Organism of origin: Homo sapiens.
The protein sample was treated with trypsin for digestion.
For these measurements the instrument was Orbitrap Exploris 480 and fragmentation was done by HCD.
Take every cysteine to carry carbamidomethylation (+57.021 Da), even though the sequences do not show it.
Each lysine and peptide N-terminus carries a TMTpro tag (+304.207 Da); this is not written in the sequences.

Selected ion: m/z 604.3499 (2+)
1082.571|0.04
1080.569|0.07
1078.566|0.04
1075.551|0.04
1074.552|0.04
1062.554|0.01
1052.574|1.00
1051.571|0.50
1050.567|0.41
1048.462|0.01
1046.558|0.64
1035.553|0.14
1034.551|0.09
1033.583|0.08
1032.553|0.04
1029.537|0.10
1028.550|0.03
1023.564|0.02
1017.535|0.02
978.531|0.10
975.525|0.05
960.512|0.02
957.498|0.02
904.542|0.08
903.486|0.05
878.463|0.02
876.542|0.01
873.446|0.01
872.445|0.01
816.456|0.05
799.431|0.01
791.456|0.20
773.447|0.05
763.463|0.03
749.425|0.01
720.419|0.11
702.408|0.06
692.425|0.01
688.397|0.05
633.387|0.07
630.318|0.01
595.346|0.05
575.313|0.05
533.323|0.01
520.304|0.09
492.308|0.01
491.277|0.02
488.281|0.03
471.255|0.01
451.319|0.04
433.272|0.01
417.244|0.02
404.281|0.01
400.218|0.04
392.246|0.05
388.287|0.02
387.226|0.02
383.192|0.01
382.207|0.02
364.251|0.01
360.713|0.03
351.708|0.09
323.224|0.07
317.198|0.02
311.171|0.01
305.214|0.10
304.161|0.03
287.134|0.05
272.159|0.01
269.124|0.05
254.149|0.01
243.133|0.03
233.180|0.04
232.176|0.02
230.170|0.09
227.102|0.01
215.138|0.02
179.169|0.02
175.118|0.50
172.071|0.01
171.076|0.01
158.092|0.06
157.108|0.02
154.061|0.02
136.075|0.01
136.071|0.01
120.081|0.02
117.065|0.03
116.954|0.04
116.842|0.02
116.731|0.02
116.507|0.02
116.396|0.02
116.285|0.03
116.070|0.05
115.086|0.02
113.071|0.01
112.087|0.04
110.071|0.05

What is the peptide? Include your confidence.
SQLSALER (prob. 0.99)

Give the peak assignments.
[(112.087, "R-NH3 immonium"), (157.108, "y_1-H2O"), (158.092, "y_1-NH3"), (175.118, "y_1"), (254.149, "LSA-H2O internal"), (272.159, "LSA internal"), (287.134, "y_2-NH3"), (304.161, "y_2"), (305.214, "tag ion"), (364.251, "a_1"), (392.246, "b_1"), (400.218, "y_3-NH3"), (417.244, "y_3"), (471.255, "y_4-NH3"), (488.281, "y_4"), (492.308, "a_2"), (520.304, "b_2"), (575.313, "y_5"), (595.346, "precursor-H2O++"), (633.387, "b_3"), (688.397, "y_6"), (692.425, "a_4"), (702.408, "b_4-H2O"), (720.419, "b_4"), (763.463, "a_5"), (773.447, "b_5-H2O"), (791.456, "b_5"), (799.431, "y_7-NH3"), (816.456, "y_7"), (876.542, "a_6"), (904.542, "b_6"), (1033.583, "b_7")]

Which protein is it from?
Angiopoietin-related protein 4 (ANGPTL4, Q9BY76), residues 64 to 71.

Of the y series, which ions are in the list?
y1, y2, y3, y4, y5, y6 and y7.

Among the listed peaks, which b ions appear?
b1, b2, b3, b4, b5, b6 and b7.